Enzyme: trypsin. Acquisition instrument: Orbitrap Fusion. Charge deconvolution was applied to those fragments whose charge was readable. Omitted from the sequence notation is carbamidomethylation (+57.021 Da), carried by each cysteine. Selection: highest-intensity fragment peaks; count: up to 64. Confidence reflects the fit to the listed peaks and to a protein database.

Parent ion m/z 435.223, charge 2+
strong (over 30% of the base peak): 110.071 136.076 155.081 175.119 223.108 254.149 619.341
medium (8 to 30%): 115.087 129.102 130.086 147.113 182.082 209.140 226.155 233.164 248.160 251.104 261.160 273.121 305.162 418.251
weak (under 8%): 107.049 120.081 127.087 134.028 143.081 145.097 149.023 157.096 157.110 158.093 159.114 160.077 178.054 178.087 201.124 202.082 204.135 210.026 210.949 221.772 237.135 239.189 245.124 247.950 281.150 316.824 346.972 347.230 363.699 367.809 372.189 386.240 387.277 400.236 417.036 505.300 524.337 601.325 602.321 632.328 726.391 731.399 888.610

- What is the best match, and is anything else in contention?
  SYNSAVTK - confident, 98%

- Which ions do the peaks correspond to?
  y1-H2O+ 129.102, y1-NH3+ 130.086, immonium Y 136.076, y1+ 147.113, y4-NH3++ 201.124, a2+ 223.108, y2+ 248.160, b2+ 251.104, int(NSA) 273.121, y3+ 347.230, int(NSAV) 372.189, y5+ 505.300, y6-H2O+ 601.325, y6-NH3+ 602.321, y6+ 619.341

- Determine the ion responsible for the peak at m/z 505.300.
  m/z 505.300 is due to y5+, that is, the last 5 residues (SAVTK), charge 1+.

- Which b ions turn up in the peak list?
  b2.

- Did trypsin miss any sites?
  No missed cleavages.

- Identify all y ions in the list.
  y1, y2, y3, y5 and y6.